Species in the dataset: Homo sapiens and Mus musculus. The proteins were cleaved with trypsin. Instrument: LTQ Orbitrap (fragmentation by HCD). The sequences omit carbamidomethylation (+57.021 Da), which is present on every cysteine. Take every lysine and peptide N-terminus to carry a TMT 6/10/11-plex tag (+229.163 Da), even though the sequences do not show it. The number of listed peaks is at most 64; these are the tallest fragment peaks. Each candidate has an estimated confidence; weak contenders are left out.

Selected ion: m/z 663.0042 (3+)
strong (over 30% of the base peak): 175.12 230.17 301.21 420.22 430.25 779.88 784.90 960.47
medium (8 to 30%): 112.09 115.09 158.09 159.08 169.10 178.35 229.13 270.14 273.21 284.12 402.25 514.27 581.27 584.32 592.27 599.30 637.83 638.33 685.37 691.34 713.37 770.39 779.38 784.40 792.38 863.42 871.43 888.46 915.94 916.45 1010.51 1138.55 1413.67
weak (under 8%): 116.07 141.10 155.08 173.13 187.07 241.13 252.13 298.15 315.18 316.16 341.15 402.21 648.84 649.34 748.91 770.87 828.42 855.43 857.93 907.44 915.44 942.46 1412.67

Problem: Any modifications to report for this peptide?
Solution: No, none to report.

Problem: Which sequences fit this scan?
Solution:
1. AEPGEGTRPATVGDSSAR (prob. 0.99)

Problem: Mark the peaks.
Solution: {"175.12": "y1 +R", "420.22": "y4 +SSA", "592.27": "y6 +GD", "691.34": "y7 +V", "792.38": "y8 +T", "863.42": "y9 +A", "960.47": "y10 +P", "637.83": "y13²⁺ +GTR", "779.38": "y16²⁺ +PGE", "301.21": "b1 +A", "430.25": "b2 +E", "584.32": "b4 +PG", "713.37": "b5 +E", "770.39": "b6 +G", "871.43": "b7 +T", "514.27": "b8²⁺ +R", "648.84": "b11²⁺ +PAT", "784.40": "b14²⁺ +VGD", "158.09": "y1-NH3", "229.13": "y2-NH3", "315.18": "y3-H2O", "316.16": "y3-NH3", "402.21": "y4-H2O", "942.46": "y10-H2O", "770.87": "y16-NH3²⁺", "1010.51": "b8-NH3", "273.21": "a1", "402.25": "a2", "685.37": "a5", "141.10": "internal-PA-CO", "155.08": "internal-PG", "159.08": "internal-GT", "169.10": "internal-PA", "187.07": "internal-GE", "252.13": "internal-PAT-H2O", "270.14": "internal-PAT", "284.12": "internal-EPG", "341.15": "internal-PGEG", "112.09": "R-NH3 immonium", "230.17": "tag ion", "638.33": "y13²⁺ iso1", "649.34": "b11²⁺ iso1", "779.88": "y16²⁺ iso1", "784.90": "b14²⁺ iso1"}

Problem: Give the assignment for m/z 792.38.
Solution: The peak at m/z 792.38 belongs to y8, i.e. the last 8 residues (TVGDSSAR), charge 1+.

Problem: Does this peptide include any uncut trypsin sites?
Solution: There are none.

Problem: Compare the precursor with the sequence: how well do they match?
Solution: Calculated m/z 663.0063 implies an error of -3.1 ppm.